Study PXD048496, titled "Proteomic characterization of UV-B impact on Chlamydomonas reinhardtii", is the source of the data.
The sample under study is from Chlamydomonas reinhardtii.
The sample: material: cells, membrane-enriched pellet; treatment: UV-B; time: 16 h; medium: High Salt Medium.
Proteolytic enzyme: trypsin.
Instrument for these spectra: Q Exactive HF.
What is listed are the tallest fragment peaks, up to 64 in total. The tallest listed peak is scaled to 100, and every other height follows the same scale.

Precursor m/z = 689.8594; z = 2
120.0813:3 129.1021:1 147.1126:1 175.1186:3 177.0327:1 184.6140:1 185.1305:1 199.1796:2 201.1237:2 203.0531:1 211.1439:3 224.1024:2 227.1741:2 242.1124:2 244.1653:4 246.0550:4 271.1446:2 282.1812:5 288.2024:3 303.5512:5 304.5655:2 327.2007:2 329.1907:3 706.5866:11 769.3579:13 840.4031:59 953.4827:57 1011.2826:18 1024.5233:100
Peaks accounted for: 175.12 y1 | 211.14 internal PL | 224.10 b3-H2O | 242.11 b3 | 282.18 internal PLA | 769.36 y6 | 840.40 y7 | 953.48 y8 | 1024.52 y9
Sequence: GSPLALAQAYMTR
Confidence: confident
PTMs: none
Chemical formula: C60H99N17O18S
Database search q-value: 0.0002
From protein: Porphobilinogen deaminase, chloroplastic (CHLRE_16g663900v5, A8JFB1)
Location: 49-61